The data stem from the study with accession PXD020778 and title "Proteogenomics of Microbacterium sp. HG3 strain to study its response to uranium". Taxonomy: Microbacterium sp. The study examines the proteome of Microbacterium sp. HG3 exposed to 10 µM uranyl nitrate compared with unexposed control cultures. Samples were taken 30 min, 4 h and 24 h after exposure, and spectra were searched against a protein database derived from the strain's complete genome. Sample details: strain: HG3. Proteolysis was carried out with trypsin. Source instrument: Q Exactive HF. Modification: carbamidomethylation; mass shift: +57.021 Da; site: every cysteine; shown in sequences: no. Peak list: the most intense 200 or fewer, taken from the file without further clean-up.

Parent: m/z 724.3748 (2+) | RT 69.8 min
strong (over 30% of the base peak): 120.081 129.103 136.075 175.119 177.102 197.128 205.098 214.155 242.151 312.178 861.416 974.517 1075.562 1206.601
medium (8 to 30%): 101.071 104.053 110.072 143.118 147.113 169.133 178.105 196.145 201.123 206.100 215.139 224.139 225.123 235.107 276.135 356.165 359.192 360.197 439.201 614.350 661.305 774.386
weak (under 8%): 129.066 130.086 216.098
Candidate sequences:
1. QLMTLSLSFDHR (high)
Formula: C63H102N18O19S | Precursor error: +4.2 ppm | Cleavages seen: 8 of 11 | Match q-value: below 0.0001 | Precursor neutral mass: 1446.735 Da | Order not shown by the fragments: Q1-L2, S8-D10
Assignments: 312.178 y2+, 214.155 a2+, 861.416 y7+, 1206.601 y10+, 175.119 y1+, 197.128 internal TL-H2O, 120.081 F immonium, 974.517 y8+, 1075.562 y9+, 242.151 b2+, 661.305 y5+, 215.139 internal TL, 110.072 H immonium, 104.053 M immonium, 224.139 b2-H2O+, 356.165 b3-NH3+, 774.386 y6+, 101.071 a1+, 225.123 b2-NH3+, 235.107 internal SF, 201.123 internal LS